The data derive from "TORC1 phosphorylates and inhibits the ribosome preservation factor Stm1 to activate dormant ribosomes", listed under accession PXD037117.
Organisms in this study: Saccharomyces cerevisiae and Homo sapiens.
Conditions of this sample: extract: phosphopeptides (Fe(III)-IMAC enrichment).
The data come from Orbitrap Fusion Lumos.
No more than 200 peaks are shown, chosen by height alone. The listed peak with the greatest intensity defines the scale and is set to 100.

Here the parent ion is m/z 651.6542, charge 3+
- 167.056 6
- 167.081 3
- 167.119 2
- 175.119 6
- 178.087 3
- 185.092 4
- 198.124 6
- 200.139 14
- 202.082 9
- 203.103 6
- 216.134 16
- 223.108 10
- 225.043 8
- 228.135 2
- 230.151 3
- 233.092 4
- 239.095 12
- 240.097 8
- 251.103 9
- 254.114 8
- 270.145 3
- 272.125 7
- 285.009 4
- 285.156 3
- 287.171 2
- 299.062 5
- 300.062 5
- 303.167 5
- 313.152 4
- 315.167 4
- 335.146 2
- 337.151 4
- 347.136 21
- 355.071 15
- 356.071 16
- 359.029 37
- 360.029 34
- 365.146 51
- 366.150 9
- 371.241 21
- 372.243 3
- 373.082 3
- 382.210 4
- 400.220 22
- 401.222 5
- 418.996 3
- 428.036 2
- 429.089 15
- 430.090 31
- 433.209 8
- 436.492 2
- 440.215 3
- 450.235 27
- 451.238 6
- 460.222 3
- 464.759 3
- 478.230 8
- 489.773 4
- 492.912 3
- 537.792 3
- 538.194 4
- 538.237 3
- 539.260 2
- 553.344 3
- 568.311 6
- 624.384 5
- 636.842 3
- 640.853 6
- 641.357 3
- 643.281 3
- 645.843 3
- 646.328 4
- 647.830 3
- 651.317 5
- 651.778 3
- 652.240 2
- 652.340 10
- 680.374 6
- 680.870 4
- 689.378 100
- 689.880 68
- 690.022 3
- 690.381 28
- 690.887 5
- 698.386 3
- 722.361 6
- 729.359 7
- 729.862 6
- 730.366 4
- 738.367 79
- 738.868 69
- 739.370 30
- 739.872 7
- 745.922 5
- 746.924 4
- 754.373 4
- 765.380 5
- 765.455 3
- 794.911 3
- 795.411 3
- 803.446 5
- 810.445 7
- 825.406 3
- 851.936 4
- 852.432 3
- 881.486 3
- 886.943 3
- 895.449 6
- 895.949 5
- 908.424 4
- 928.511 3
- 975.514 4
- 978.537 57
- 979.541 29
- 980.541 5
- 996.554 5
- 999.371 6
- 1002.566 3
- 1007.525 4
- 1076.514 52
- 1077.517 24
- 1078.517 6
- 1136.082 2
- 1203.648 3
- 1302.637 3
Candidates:
- YSNIPSSKPAGEALS(ph)PVR | 0.99
PTMs: phosphorylation on S15 | Chemical formula: C82H134N23O30P | Calculated monoisotopic mass: 1951.9405 Da | Precursor error: +0.2 ppm | Cleavages seen: 12 of 17 | Order taken from the database: P5-S6, S7-K8, P9-A10, G11-E12, P16-V17
Explained peaks: 167.08 = internal PS-H2O | 175.12 = y1 | 185.09 = internal PS | 198.12 = internal SK-H2O | 200.14 = internal NI-CO | 202.08 = internal SN | 216.13 = internal SK | 223.11 = a2 | 228.14 = internal NI | 233.09 = b2-H2O | 251.10 = b2 | 254.11 = internal PSS-H2O | 272.13 = internal PSS | 285.16 = internal SSK-H2O | 303.17 = internal SSK | 315.17 = internal SNI | 337.15 = a3 | 347.14 = b3-H2O | 365.15 = b3 | 366.15 = b3 isotope | 371.24 = y3 | 372.24 = y3 isotope | 400.22 = internal PSSK | 401.22 = internal PSSK isotope | 450.24 = a4 | 451.24 = a4 isotope | 460.22 = b4-H2O | 478.23 = b4 | 489.77 = y10-H3PO4^2 | 538.24 = y4 | 553.34 = y5-H3PO4 | 568.31 = internal PSSKPA | 624.38 = y6-H3PO4 | 640.85 = y13-H3PO4^2 | 641.36 = y13-H3PO4^2 isotope | 646.33 = y12^2 | 689.38 = y14-H3PO4^2 | 689.88 = y14-H3PO4^2 isotope | 690.38 = y14-H3PO4^2 2nd isotope | 690.89 = y14-H3PO4^2 3rd isotope | 722.36 = y6 | 729.36 = y14-H2O^2 | 729.86 = y14-H2O^2 isotope | 730.37 = y14-H2O^2 2nd isotope | 738.37 = y14^2 | 738.87 = y14^2 isotope | 739.37 = y14^2 2nd isotope | 739.87 = y14^2 3rd isotope | 745.92 = y15-H3PO4^2 | 794.91 = y15^2 | 795.41 = y15^2 isotope | 810.45 = y8-H3PO4 | 851.94 = y16^2 | 852.43 = y16^2 isotope | 881.49 = y9-H3PO4 | 895.45 = y17^2 | 895.95 = y17^2 isotope | 908.42 = y8 | 978.54 = y10-H3PO4 | 979.54 = y10-H3PO4 isotope | 980.54 = y10-H3PO4 2nd isotope | 1076.51 = y10 | 1077.52 = y10 isotope | 1078.52 = y10 2nd isotope | 1302.64 = b13